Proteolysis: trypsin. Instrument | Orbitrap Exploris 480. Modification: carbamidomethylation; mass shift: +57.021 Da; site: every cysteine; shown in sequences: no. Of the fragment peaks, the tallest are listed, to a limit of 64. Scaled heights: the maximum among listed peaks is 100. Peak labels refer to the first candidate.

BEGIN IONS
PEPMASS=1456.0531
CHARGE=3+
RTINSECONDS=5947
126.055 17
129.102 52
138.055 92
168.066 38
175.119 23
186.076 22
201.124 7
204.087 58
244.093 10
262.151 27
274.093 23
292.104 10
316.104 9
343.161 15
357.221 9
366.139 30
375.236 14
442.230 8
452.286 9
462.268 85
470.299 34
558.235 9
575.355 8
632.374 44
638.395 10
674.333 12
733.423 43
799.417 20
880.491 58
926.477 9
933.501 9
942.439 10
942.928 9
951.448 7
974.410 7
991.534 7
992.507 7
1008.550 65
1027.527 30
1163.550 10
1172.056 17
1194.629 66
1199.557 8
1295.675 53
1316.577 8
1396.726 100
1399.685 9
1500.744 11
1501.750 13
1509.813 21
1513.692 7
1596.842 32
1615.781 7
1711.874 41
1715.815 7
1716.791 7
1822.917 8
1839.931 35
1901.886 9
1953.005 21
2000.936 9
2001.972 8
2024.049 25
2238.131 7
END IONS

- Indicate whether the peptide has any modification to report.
  No.

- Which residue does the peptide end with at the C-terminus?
  It is arginine (R).

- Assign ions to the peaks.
  175.12 y1+; 262.15 y2+; 375.24 y3+; 462.27 y4+; 575.36 y5+; 632.37 y6+; 733.42 y7+; 880.49 y8+; 1008.55 y9+; 1194.63 y10+; 1295.68 y11+; 1396.73 y12+; 1509.81 y13+; 1596.84 y14+; 1711.87 y15+; 1839.93 y16+; 1953.01 y17+; 2024.05 y18+; 470.30 b4+; 638.40 b6+; 926.48 b8+; 1027.53 b9+; 1513.69 b13+; 1901.89 b17+; 951.45 b17++; 2000.94 b18+; 1172.06 b21++; 1822.92 y16-NH3+; 452.29 b4-H2O+; 942.44 b17-H2O++; 942.93 b17-NH3++; 1163.55 b21-NH3++; 201.12 a2+; 244.09 internal-EN; 343.16 internal-VEN; 442.23 internal-VVEN; 558.24 internal-PACQT

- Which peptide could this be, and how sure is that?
  DIKLPACQTPNCDTTSVVENVALQDSITTWQFTGISLSR
Confidence in the match: very strong
Also possible: none in contention

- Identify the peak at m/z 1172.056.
  m/z 1172.056: b21++, the first 21 residues (DIKLPACQTPNCDTTSVVENV), charge 2+.

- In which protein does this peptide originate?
  Complement C3 (LOC127354389, A0A8C4HN87), residues 758 to 796.